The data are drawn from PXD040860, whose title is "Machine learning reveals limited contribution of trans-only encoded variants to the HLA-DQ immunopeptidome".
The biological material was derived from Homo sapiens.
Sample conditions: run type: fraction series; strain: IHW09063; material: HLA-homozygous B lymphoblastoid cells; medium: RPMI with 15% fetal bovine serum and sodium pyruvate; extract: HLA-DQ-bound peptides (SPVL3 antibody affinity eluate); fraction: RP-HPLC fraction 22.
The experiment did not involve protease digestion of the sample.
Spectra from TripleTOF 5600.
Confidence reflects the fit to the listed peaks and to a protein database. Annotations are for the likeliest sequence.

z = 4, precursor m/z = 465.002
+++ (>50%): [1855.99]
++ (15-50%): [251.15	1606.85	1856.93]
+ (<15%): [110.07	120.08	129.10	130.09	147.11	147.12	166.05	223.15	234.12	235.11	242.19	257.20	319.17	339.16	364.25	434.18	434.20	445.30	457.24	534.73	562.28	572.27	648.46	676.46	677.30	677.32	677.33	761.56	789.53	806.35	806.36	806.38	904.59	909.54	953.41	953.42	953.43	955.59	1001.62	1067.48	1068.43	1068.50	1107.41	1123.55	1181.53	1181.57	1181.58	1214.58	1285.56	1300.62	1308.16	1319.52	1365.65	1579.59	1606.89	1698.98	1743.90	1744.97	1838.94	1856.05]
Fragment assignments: immonium H 110.07 | immonium F 120.08 | y1-NH3 130.09 | y1 147.11 | a2 223.15 | b2 251.15 | y3 319.17 | y6++ 339.16 | b3 364.25 | y4 434.18 | y9++ 534.73 | y5 562.28 | a6 648.46 | b6 676.46 | y6 677.32 | b7 789.53 | y7 806.35 | b8 904.59 | y8 953.42 | y9 1068.43 | y10 1181.53 | y12 1365.65 | y14 1606.85 | y15 1743.90
Likeliest peptide: LHLKALLDFEDKDGDK (99%)
PTMs: none | Molecular formula: C83H133N21O27 | Calculated monoisotopic mass: 1855.9680 Da | Backbone bonds with an ion: 13 of 15 | Protein: Major vault protein (MVP, Q14764) | Stretches of unproven order: A5-L6, G14-D15